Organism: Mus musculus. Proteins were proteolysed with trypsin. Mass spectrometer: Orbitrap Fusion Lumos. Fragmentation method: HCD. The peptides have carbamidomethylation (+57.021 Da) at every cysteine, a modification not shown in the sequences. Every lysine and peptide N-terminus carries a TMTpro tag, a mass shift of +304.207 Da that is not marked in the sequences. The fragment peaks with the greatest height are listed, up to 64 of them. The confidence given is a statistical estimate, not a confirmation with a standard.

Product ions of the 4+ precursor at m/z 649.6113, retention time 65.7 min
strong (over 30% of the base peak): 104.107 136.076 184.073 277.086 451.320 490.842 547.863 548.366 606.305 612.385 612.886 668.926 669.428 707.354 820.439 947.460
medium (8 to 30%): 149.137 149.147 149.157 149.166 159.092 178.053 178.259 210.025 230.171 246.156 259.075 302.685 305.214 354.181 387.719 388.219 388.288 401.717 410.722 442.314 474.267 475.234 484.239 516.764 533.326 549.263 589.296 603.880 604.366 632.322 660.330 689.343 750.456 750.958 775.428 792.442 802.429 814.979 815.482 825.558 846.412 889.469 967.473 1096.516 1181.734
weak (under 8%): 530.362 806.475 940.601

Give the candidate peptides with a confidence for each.
GEDTLM[Oxidation]EYLENPKK
Confidence: 0.99

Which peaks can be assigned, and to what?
{"451.320": "y1", "442.314": "y2 2+", "490.842": "y3 2+", "547.863": "y4 2+", "612.385": "y5 2+", "668.926": "y6 2+", "750.456": "y7 2+", "814.979": "y8 2+", "606.305": "b3", "707.354": "b4", "820.439": "b5", "967.473": "b6", "1096.516": "b7", "689.343": "b4-H2O", "802.429": "b5-H2O", "792.442": "a5", "136.076": "imm(Y)", "305.214": "cleaved tag", "548.366": "y4 2+ iso1", "612.886": "y5 2+ iso1", "669.428": "y6 2+ iso1", "750.958": "y7 2+ iso1"}

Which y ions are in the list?
y1, y2, y3, y4, y5, y6, y7 and y8.